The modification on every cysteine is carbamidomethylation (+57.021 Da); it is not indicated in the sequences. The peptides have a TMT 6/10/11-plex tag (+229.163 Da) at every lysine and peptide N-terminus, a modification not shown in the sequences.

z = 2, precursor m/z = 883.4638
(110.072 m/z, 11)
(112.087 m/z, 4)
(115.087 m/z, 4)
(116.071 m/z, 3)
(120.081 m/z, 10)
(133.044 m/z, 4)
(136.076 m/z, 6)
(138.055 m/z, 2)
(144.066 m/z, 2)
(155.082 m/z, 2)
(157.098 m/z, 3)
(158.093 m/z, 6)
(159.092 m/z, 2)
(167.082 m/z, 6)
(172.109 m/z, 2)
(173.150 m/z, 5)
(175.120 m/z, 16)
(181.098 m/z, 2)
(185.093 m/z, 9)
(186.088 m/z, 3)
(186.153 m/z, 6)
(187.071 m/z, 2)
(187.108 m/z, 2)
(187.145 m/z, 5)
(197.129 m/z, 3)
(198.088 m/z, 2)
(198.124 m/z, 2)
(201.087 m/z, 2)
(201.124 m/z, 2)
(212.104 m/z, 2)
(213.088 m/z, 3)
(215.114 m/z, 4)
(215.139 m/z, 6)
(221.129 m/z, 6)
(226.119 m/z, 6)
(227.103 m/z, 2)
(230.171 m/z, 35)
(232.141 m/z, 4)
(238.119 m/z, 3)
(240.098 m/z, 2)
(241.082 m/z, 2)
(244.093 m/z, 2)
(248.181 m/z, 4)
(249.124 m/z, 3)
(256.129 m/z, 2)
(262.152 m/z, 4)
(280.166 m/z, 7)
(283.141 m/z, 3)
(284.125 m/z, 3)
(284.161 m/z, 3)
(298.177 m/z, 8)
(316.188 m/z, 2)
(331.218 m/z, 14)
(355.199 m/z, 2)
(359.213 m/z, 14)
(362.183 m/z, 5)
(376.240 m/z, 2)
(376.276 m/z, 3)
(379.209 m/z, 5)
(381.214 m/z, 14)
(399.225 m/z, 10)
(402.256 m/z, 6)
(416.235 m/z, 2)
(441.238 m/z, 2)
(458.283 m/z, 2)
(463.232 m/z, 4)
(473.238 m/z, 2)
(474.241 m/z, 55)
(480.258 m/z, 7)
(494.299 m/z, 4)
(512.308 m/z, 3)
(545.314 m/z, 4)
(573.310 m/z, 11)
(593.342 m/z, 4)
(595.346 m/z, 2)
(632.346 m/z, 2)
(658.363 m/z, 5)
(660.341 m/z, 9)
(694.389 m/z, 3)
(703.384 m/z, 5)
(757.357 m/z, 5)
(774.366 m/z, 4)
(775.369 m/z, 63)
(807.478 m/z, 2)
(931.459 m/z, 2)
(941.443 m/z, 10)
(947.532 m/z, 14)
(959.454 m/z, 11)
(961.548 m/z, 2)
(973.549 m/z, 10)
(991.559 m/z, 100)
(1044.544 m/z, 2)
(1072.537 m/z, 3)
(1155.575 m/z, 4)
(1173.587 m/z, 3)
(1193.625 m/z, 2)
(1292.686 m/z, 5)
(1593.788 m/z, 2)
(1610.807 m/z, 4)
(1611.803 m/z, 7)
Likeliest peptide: EN[Deamidated]VSDPSLTITFGR - 99%
Mass error: +1.9 ppm
Bond coverage: 12 of 13
Protein's organism: Mus musculus
Measured neutral mass: 1764.913 Da
Fragment assignments: 175.120 (y1); 232.141 (y2); 379.209 (y3); 480.258 (y4); 593.342 (y5); 694.389 (y6); 807.478 (y7); 991.559 (y9); 1193.625 (y11); 1292.686 (y12); 359.213 (b1); 474.241 (b2); 573.310 (b3); 660.341 (b4); 775.369 (b5); 959.454 (b7); 1072.537 (b8); 1173.587 (b9); 158.093 (y1-NH3); 215.114 (y2-NH3); 362.183 (y3-NH3); 463.232 (y4-NH3); 973.549 (y9-H2O); 757.357 (b5-H2O); 941.443 (b7-H2O); 1155.575 (b9-H2O); 331.218 (a1); 545.314 (a3); 632.346 (a4); 931.459 (a7); 1044.544 (a8); 157.098 (internal PS-CO); 167.082 (internal PS-H2O); 185.093 (internal PS); 187.108 (internal VS); 187.145 (internal LT-CO); 197.129 (internal LT-H2O); 201.124 (internal SL); 213.088 (internal DP); 215.139 (internal LT); 221.129 (internal TF-CO); 249.124 (internal TF); 280.166 (internal PSL-H2O); 298.177 (internal PSL); 316.188 (internal TIT); 399.225 (internal PSLT); 512.308 (internal PSLTI); 112.087 (imm. R-NH3); 120.081 (imm. F); 230.171 (cleaved tag)

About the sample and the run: Organism(s): Mus musculus. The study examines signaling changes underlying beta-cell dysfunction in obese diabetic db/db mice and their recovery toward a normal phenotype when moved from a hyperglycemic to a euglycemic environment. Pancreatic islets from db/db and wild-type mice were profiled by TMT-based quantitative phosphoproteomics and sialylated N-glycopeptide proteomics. Sample details: strain: C57BL/6J; material: pancreatic islets.